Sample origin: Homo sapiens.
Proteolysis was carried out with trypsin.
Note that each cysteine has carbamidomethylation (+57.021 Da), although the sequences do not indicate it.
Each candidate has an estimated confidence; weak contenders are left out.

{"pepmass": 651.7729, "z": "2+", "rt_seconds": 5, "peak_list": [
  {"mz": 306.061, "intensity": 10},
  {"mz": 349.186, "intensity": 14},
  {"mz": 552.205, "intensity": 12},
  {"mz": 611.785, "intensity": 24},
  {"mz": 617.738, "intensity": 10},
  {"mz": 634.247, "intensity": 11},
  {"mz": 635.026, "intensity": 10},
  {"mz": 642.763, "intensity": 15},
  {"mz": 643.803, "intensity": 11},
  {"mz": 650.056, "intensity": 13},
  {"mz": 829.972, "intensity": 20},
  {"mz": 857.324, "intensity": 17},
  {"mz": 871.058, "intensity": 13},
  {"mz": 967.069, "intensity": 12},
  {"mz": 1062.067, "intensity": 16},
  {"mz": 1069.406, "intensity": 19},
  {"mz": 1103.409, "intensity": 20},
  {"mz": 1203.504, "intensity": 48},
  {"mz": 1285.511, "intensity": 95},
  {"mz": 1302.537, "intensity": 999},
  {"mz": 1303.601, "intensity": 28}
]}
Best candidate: KADGY(+79.97)NQPDSK - 0.90
Mods: phosphorylation on Y5
Formula: C51H80N15O23P
Calculated mass: 1301.5289 Da
Share of listed intensity explained: 76%
Measured neutral mass: 1301.531 Da
Residues the ladder does not order: K1-A2, D3-Q7, P8-D9, S10-K11
Marked peaks:
1103.409 → y_9+
552.205 → y_9++
857.324 → b_7+
1069.406 → b_9+
642.763 → p-H2O++
1302.537 → p+